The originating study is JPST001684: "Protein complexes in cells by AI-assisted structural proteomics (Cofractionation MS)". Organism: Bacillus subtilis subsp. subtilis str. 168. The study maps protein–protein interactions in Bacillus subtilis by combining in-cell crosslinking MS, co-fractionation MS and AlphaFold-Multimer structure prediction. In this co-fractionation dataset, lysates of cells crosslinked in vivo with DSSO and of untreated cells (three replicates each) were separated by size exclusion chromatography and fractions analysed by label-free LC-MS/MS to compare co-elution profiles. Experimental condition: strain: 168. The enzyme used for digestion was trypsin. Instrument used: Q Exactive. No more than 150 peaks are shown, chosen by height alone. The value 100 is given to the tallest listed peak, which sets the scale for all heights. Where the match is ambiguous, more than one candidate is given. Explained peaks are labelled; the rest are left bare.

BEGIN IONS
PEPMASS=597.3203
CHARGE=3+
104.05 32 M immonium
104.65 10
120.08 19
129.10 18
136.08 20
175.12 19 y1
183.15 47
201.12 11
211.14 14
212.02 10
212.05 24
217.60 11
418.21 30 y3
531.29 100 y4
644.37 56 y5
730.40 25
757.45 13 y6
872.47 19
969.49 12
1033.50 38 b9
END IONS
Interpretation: AM(+15.99)LRDLTTDLIINER [90%]
Molecular formula: C75H132N22O26S; Calculated monoisotopic mass: 1788.9404 Da; Intensity explained: 54%; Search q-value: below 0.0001; Source protein: Large ribosomal subunit protein bL17 (rplQ, P20277); Protein positions: 15-29; Species: Bacillus subtilis; Neutral mass: 1788.939 Da